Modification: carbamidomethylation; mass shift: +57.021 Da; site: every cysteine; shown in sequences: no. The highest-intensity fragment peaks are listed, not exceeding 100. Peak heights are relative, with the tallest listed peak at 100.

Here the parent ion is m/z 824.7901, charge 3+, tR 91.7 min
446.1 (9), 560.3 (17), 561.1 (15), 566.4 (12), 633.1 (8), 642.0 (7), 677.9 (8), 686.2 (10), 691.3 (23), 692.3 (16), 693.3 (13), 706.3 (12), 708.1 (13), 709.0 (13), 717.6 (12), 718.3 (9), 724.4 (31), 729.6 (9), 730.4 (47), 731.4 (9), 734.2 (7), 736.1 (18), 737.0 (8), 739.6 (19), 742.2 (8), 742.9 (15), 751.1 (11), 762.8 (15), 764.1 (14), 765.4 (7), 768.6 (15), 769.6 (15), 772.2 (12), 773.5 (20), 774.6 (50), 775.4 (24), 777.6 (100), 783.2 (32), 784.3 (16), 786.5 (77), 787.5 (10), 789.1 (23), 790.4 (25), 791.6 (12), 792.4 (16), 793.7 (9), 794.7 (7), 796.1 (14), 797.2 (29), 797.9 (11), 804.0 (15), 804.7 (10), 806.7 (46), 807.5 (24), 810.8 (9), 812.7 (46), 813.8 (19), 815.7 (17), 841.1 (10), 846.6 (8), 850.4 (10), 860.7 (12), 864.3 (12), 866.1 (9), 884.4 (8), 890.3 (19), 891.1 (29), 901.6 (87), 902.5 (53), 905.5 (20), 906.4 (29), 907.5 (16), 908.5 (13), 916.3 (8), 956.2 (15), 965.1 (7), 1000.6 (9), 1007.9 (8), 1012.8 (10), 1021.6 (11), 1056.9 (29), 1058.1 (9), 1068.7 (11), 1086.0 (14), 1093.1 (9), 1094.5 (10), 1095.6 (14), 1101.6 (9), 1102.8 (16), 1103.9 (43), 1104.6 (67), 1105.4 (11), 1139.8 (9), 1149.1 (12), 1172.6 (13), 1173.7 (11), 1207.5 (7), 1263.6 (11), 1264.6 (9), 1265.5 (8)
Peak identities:
  804.7 y7
  901.6 y8 +P
  1000.6 y9 +V
  1101.6 y10 +T
  965.1 b18^2
  1021.6 b19^2 +I
  884.4 y8-NH3
  765.4 b7-H2O
  642.0 b12-H2O^2
  777.6 b15-H2O^2
  786.5 b15^2 or y7-H2O
  1172.6 y11 or y22^2
  902.5 y8 13C
Candidate: KELDALLSDDSLATVPFLILGNK
Confidence in the match: highly likely
PTMs: none; Precursor mass error: -1.6 ppm; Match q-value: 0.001; Residues the ladder does not order: K1-A13, F17-L18, L20-K23

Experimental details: The peptides come from proteins digested with trypsin. The spectra were recorded with CID fragmentation. Low-resolution MS/MS; allow 0.5 m/z on fragment masses.